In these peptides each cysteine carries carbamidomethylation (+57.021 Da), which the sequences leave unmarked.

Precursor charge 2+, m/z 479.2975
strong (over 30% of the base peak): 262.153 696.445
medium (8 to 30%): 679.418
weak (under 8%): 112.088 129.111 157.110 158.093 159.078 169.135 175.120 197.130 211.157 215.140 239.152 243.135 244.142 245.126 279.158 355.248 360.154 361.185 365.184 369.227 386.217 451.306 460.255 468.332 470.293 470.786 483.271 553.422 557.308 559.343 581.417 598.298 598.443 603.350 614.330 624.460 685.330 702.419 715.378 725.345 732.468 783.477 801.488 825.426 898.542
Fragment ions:
Imm-R-NH3: 112.088
y_1-H2O: 157.110
y_1-NH3: 158.093
y_1: 175.120
b_2-NH3: 239.152
y_2-H2O: 244.142
y_2-NH3: 245.126
y_2: 262.153
b_3: 355.248
y_3-NH3: 360.154
b_4-NH3: 451.306
b_4: 468.332
p-H2O^2: 470.293
p-NH3^2: 470.786
a_5: 553.422
b_5: 581.417
y_5: 603.350
b_6-NH3: 679.418
b_6: 696.445
y_6: 702.419
b_7: 783.477
y_7: 801.488
Candidates, best first:
1. RVVLIDSR: 0.99
Theoretical neutral mass: 956.5767 Da | Mass error: +3.9 ppm | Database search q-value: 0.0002 | Protein match: Peroxidase protein (RHE_CH01162, Q2KB19) | Location: 72-79 | Species: Rhizobium etli | Observed mass: 956.580 Da | Residues the ladder does not order: none
Probable co-eluting peptide: MGGLDNPPR, 2+, precursor 478.74. Ions: y_3 369.227, y_4 483.271, y_5 598.298, y_8 825.426

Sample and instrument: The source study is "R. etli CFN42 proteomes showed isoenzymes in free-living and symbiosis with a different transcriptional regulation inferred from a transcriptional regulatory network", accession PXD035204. Source species: Rhizobium etli CFN 42. The sample: strain: CFN42; material: bacteroids from root nodules; setting: symbiosis with Phaseolus vulgaris; time: 18 days post-inoculation. The digesting enzyme was trypsin. Acquisition details: instrument LTQ, fragmentation HCD.